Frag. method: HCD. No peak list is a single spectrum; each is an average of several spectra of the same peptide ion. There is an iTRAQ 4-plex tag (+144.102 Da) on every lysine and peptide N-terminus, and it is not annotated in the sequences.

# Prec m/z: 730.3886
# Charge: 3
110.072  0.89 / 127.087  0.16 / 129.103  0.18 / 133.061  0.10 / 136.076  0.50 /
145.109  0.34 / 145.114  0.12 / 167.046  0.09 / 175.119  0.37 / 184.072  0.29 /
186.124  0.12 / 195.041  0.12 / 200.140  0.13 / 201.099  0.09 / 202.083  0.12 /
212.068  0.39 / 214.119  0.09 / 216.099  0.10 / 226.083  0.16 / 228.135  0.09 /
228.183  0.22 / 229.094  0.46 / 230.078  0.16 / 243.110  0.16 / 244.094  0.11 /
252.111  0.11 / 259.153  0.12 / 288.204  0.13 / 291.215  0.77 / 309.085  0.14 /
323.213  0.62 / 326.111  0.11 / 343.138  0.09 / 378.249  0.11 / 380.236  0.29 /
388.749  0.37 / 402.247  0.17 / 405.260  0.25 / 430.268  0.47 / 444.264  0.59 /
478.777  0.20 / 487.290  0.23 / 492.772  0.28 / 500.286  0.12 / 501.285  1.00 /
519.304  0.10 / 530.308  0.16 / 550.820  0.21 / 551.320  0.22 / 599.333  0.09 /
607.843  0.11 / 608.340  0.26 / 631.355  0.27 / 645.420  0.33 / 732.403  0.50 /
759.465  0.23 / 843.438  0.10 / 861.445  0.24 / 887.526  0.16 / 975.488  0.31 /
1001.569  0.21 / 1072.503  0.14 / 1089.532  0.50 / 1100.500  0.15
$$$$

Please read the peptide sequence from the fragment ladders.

The precursor is at m/z 730.3886, its charge is 3+, and its neutral mass is 2188.144 Da.

For the y series, read from the C-terminus and start from water plus a proton (19.018):
y1 175.119: +156.101 = R
y2 288.204: +113.085 = L/I
y3 402.247: +114.043 = N
y4 530.308: +128.061 = Q
y5 631.355: +101.047 = T
y6 732.403: +101.048 = T
y7 861.445: +129.042 = E
y8 975.488: +114.043 = N
y9 1089.532: +114.044 = N
How far from the last y ion to MH+? 1099.62 = unidentified residues

In the b series, reading runs from the N-terminus and begins at a proton (1.007):
b? 645.420: +644.413 = unidentified residues
b? 759.465: +114.045 = N
b? 887.526: +128.061 = Q
b? 1001.569: +114.043 = N

b 1001.569 plus y 1089.532 differs from the neutral mass plus two protons by 99.06 = V

Partial sequence: {644.413}NQNVNNETTQNLR. Each L may be isoleucine.

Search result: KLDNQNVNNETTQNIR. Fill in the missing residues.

644.413: [+144.1021]-K[+144.1021]LD, 644.410 by calculation
The whole peptide comes to 2188.144 Da, against 2188.144 measured.

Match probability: 99%
Interpreted peaks: intact tag 145.109 | y1 175.119 | int. NV-CO 186.124 | int. NI-CO 200.140 | int. NN-CO 201.099 | int. DN-CO 202.083 | int. NV 214.119 | int. NE-CO 216.099 | int. NE-H2O 226.083 | int. NI 228.135 | int. NN 229.094 | int. DN 230.078 | int. NQ 243.110 | int. NE 244.094 | y2 288.204 | b3++ 323.213 | b4++ 380.236 | y3 402.247 | b5++ 444.264 | b6-NH3++ 492.772 | b6++ 501.285 | y4 530.308 | b7++ 550.820 | b7++ isotope 551.320 | b8-NH3++ 599.333 | b8++ 607.843 | y5 631.355 | b3 645.420 | y6 732.403 | b4 759.465 | y7-H2O 843.438 | y7 861.445 | b5 887.526 | y8 975.488 | b6 1001.569 | y9-NH3 1072.503 | y9 1089.532